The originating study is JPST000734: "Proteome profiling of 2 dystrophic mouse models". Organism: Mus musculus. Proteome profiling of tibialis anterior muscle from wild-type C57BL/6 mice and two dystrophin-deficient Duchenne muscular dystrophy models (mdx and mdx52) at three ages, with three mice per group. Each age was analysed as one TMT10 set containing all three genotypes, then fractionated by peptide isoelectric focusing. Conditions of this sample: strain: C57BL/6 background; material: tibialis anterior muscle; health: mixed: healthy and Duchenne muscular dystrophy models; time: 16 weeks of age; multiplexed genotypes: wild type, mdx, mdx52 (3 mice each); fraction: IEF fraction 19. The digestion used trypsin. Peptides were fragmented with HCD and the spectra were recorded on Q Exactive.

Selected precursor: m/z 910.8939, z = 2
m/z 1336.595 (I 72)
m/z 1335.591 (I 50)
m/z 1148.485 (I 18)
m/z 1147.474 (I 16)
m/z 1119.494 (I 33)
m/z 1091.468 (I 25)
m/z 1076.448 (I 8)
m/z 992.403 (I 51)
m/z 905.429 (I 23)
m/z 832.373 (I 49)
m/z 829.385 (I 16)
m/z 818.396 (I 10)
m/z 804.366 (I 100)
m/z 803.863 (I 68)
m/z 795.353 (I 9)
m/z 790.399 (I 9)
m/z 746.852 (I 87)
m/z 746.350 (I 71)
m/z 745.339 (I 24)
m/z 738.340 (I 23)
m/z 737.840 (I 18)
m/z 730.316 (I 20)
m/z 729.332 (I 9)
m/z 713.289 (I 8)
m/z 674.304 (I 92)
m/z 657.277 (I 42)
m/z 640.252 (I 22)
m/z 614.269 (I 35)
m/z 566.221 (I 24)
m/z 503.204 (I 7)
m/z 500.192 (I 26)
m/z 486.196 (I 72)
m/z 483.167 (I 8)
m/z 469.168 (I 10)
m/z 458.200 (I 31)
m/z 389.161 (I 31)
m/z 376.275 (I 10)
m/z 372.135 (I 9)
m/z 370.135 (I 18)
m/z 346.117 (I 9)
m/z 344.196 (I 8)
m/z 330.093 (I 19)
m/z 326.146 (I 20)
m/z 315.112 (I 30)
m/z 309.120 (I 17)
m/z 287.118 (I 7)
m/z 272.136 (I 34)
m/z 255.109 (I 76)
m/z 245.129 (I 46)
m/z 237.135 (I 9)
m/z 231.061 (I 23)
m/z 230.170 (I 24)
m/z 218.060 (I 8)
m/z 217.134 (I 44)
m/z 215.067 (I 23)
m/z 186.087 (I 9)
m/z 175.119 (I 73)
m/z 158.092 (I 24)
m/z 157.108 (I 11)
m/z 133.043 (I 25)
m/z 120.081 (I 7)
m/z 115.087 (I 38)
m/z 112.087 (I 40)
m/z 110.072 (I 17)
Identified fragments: y(14)²⁺ 13C at 804.366, y(6) at 674.304, y(13)²⁺ 13C at 746.852, y(1) at 175.119, y(12) 13C at 1336.595, b(4) at 486.196, y(13)²⁺ at 746.350, y(14)²⁺ at 803.863, y(9) at 992.403, y(12) at 1335.591, y(8) at 832.373, internal-PF at 245.129, internal-PF-CO at 217.134, y(6)-NH3 at 657.277, R-NH3 immonium at 112.087, internal-DR at 272.136, a(10) at 1119.494, a(4) at 458.200, internal-PGC[Carbamidomethyl] at 315.112, internal-PGC[Carbamidomethyl]GQ at 500.192, y(10) at 1091.468, C(cam) immonium at 133.043, y(1)-NH3 at 158.092, b(5)-NH3 at 566.221, y(7) at 745.339, y(13)-NH3²⁺ 13C at 738.340, b(2) at 215.067, internal-DD at 231.061, b(6) at 730.316, b(3) at 330.093, y(13)-NH3²⁺ at 737.840, b(10) 13C at 1148.485, b(10) at 1147.474, b(7) at 829.385, y(1)-H2O at 157.108, b(4)-NH3 at 469.168, internal-PGC[Carbamidomethyl]G at 372.135, internal-GQ at 186.087, y(14)-NH3²⁺ at 795.353, internal-C[Carbamidomethyl]GQ at 346.117, internal-GC[Carbamidomethyl] at 218.060, b(6)-NH3 at 713.289, internal-PFV at 344.196, b(9) at 1076.448, y(4)-NH3 at 503.204, F immonium at 120.081
Candidate: [Acetyl]-GDDRPFVC[Carbamidomethyl]SAPGC[Carbamidomethyl]GQR
Confidence: 99%
Also possible: none in contention
Calculated mass: 1819.7730 Da | Precursor error: +0.1 ppm | Backbone bonds with an ion: 9 of 15 | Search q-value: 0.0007